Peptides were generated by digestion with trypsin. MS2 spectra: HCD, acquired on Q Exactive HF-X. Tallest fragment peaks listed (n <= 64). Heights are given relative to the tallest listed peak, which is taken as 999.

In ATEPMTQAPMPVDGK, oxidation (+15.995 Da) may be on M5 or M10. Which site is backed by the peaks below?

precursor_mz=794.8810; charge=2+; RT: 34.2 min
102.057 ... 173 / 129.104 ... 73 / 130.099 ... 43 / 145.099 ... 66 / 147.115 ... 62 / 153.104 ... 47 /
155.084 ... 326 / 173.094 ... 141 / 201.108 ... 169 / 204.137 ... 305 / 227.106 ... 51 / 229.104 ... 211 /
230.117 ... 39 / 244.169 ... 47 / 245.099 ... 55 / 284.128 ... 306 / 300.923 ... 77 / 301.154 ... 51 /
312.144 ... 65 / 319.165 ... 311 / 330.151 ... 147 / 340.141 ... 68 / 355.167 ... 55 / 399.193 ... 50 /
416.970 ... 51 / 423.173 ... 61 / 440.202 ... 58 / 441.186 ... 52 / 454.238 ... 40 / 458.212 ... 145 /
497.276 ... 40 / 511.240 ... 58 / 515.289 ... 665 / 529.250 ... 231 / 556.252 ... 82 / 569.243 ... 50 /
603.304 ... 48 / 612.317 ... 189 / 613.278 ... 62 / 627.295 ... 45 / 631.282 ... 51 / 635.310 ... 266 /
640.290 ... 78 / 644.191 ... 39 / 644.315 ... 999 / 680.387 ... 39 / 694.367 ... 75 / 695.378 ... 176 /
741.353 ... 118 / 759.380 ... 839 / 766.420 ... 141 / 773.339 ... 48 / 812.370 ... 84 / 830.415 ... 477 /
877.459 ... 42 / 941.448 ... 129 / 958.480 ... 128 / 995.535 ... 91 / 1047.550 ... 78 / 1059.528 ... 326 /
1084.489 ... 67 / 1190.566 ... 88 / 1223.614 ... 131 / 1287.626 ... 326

M10 is the modified position, so the peptide reads ATEPMTQAPM[Oxidation]PVDGK. The signal assigned to y7 at 759.380, y8 at 830.415 and y10 at 1059.528 is compatible with M10 and not with M5.

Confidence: high, 99%
Peak assignments:
m/z 644.315: y12²⁺
m/z 759.380: y7
m/z 515.289: y5
m/z 830.415: y8
m/z 1059.528: y10
m/z 155.084: b2-H2O
m/z 1287.626: y12
m/z 319.165: y3
m/z 284.128: b3-H2O
m/z 204.137: y2
m/z 635.310: y12-H2O²⁺
m/z 529.250: internal PMTQA
m/z 229.104: internal PM
m/z 612.317: y12-CH4SO²⁺
m/z 695.378: y7-CH4SO
m/z 102.057: imm. E
m/z 201.108: internal PM-CO
m/z 330.151: internal PMT
m/z 458.212: internal PMTQ
m/z 173.094: b2
m/z 766.420: y8-CH4SO
m/z 941.448: y9-NH3
m/z 958.480: y9
m/z 995.535: y10-CH4SO
m/z 1190.566: y11
m/z 812.370: b8-H2O
m/z 556.252: internal PM[Oxidation]PVD
m/z 129.104: y1-H2O
m/z 145.099: a2
m/z 312.144: internal PMT-H2O
m/z 613.278: b6-H2O
m/z 147.115: y1
m/z 245.099: internal PM[Oxidation]
m/z 631.282: b6
m/z 227.106: internal EP
m/z 301.154: y3-H2O
m/z 399.193: b4
m/z 497.276: y5-H2O
m/z 230.117: internal TQ